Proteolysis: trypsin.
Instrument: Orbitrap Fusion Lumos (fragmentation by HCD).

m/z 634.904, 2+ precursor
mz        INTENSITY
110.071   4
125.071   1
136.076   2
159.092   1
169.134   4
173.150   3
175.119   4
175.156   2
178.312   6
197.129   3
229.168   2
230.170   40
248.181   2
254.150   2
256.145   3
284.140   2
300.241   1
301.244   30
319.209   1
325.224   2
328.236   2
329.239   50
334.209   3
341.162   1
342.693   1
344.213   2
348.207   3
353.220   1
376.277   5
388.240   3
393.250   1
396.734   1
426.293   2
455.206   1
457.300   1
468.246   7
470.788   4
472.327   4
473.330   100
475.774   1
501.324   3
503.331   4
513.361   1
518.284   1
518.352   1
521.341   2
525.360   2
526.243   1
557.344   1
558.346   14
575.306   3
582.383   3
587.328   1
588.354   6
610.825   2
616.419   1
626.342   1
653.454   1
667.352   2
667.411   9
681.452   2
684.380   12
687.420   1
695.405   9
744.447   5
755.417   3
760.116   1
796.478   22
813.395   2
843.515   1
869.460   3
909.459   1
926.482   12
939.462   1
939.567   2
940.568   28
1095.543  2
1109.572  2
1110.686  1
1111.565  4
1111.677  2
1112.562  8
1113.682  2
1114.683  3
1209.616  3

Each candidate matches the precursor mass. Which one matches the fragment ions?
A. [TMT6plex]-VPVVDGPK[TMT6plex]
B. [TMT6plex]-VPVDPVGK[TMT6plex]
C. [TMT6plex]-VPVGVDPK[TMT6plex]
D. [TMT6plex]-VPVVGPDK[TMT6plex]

C fits best. Matched fragment ions of the b and y series: 10 for A, 8 for B, 15 for C and 10 for D.

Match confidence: 0.99
Marked peaks: 169.134: PV-CO internal | 197.129: PV internal | 230.170: intact tag | 254.150: PVG internal | 301.244: a(1) | 329.239: b(1) | 344.213: y(4)²⁺ | 353.220: PVGV internal | 376.277: y(1) | 426.293: b(2) | 468.246: PVGVD internal | 470.788: y(7)²⁺ | 473.330: y(2) | 525.360: b(3) | 582.383: b(4) | 588.354: y(3) | 653.454: a(5) | 681.452: b(5) | 687.420: y(4) | 744.447: y(5) | 796.478: b(6) | 843.515: y(6) | 940.568: y(7)